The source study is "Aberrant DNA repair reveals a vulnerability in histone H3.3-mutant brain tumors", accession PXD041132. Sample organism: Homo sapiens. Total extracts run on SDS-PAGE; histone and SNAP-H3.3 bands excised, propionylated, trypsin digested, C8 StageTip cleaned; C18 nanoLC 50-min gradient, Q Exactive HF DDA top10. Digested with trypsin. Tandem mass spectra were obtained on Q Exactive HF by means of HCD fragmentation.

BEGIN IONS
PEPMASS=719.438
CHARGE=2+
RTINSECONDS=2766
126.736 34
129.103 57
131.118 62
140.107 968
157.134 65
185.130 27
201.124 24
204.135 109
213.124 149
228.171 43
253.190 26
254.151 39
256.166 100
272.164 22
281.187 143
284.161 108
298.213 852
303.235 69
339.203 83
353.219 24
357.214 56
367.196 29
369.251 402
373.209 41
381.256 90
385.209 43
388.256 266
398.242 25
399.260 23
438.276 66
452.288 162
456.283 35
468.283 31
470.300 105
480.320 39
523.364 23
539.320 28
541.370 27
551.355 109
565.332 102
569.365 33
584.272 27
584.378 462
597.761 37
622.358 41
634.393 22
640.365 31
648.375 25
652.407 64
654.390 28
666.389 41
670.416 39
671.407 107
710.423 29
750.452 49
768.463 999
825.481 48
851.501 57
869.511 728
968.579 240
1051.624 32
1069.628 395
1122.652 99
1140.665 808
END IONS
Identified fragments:
- y7, 768.463
- b2, 298.213
- y11, 1140.665
- y8, 869.511
- y5, 584.378
- b3, 369.251
- y10, 1069.628
- y3, 388.256
- y9, 968.579
- b4-H2O, 452.288
- b2-NH3, 281.187
- y2, 204.135
- b5-H2O, 551.355
- SPV internal, 284.161
- y6, 671.407
- b4, 470.300
- PSPVK(prop) internal, 565.332
- K(prop)A internal, 256.166
- y11-H2O, 1122.652
- K(prop)AT-H2O internal, 339.203
- b6-H2O, 652.407
- y1-H2O, 129.103
- y8-H2O, 851.501
- K(prop)AT internal, 357.214
- K(prop)A-CO internal, 228.171
- VTPS internal, 385.209
- PSPVK(prop)G internal, 622.358
- ATVT internal, 373.209
- b6, 670.416
- K(prop)ATV internal, 456.283
- b5, 569.365
- y10-H2O, 1051.624
- SPVK(prop) internal, 468.283
- y6-NH3, 654.390
- a5, 541.370
- TV internal, 201.124
First choice: LK(prop)ATVTPSPVK(prop)GK (prob. 0.90)
Modified residues: propionylation on K2 and propionylation on K11; Molecular formula: C66H116N16O19; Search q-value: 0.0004; Protein: Nuclear ubiquitous casein and cyclin-dependent kinase substrate 1 (NUCKS1, Q9H1E3); Protein positions: 174-186; Organism: Homo sapiens; Precursor neutral mass: 1436.861 Da